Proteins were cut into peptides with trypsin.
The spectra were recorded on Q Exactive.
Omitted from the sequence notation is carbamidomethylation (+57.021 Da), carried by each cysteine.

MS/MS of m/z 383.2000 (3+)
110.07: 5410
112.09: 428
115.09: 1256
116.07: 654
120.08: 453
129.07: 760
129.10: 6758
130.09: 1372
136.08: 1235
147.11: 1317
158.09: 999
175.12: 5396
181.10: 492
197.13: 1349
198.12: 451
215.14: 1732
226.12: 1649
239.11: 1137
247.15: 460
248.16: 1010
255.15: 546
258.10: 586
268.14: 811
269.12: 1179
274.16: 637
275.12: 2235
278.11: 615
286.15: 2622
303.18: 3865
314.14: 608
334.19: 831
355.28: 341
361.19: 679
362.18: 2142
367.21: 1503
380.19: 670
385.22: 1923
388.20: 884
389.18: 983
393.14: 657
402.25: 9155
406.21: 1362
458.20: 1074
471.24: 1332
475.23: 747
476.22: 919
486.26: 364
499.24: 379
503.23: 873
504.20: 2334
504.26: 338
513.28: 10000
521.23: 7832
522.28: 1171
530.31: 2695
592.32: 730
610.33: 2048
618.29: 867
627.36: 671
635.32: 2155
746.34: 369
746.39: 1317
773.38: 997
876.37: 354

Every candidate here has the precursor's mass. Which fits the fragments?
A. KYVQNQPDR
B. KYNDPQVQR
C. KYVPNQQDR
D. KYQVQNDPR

Answer: B, KYNDPQVQR. Counting the matched b and y ions gives 1 for A, 9 for B, 1 for C and 1 for D.

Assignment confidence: high, 99%
Explained peaks:
m/z 112.09: imm(R-NH3)
m/z 136.08: imm(Y)
m/z 158.09: y1-NH3
m/z 175.12: y1
m/z 198.12: int(PQ-CO)
m/z 226.12: int(PQ)
m/z 274.16: b2-H2O
m/z 278.11: int(YN)
m/z 286.15: y2-NH3
m/z 303.18: y2
m/z 385.22: y3-NH3
m/z 388.20: b3-H2O
m/z 389.18: b3-NH3
m/z 393.14: int(YND)
m/z 402.25: y3
m/z 406.21: b3
m/z 503.23: b4-H2O
m/z 513.28: y4-NH3
m/z 521.23: b4
m/z 530.31: y4
m/z 610.33: y5-NH3
m/z 618.29: b5
m/z 627.36: y5
m/z 746.34: b6